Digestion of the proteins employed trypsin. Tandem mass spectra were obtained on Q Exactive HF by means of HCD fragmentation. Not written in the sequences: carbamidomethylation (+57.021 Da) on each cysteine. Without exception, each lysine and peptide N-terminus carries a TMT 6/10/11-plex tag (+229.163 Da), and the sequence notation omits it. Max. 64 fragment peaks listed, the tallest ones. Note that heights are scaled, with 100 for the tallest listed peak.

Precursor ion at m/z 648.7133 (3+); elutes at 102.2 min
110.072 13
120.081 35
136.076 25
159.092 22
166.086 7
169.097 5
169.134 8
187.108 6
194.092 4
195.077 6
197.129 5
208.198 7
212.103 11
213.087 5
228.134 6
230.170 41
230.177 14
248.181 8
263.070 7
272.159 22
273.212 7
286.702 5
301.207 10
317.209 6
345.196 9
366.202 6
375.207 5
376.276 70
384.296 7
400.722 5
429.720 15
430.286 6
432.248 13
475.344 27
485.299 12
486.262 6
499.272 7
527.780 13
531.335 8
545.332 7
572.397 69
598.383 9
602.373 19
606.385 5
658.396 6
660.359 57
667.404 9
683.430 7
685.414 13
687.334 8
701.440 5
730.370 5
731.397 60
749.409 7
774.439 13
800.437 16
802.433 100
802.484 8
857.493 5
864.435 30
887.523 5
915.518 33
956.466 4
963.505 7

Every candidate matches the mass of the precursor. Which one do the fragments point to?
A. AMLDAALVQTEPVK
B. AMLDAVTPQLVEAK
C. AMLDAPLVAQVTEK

A fits best.

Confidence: high
Marked peaks:
b6: 802.43
y1: 376.28
y3: 572.40
b5: 731.40
b4: 660.36
intact tag: 230.17
b7: 915.52
y2: 475.34
b2: 432.25
a6: 774.44
b1: 301.21
internal-PV-CO: 169.13
y5: 802.48
y4-H2O: 683.43
b3: 545.33
a1: 273.21
internal-VQ: 228.13
y4: 701.44
y3++: 286.70
internal-PV: 197.13
a7: 887.52